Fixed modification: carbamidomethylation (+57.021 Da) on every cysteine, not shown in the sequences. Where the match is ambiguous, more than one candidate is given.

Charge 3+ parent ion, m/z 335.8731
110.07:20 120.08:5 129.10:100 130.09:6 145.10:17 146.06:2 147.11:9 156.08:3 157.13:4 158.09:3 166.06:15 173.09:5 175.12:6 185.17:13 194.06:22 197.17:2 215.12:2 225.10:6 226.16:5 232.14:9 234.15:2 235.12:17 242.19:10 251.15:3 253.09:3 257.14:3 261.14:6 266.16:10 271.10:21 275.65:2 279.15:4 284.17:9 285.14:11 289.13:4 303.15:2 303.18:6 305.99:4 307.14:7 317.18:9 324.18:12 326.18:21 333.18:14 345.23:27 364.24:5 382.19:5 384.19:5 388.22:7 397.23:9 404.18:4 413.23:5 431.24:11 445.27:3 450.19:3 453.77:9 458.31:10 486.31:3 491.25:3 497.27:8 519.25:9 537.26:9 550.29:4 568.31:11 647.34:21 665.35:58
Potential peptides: {"VLKPHFHK": "99%"}
Molecular formula: C49H76N14O9; Theoretical neutral mass: 1004.5920 Da; Backbone bonds with an ion: 7 of 7; From protein: Large ribosomal subunit protein eL13 (RPL13, P26373); Taxon: Homo sapiens
Fragment assignments: 147.11 [y1]; 284.17 [y2]; 431.24 [y3]; 568.31 [y4]; 665.35 [y5]; 333.18 [y5++]; 397.23 [y6++]; 453.77 [y7++]; 129.10 [y1-H2O]; 130.09 [y1-NH3]; 266.16 [y2-H2O]; 413.23 [y3-H2O]; 550.29 [y4-H2O]; 185.17 [a2]; 382.19 [int PHF]; 519.25 [int PHFH]; 110.07 [imm. H]; 120.08 [imm. F]

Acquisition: The sample is from Homo sapiens. MS2 fragmentation method: HCD.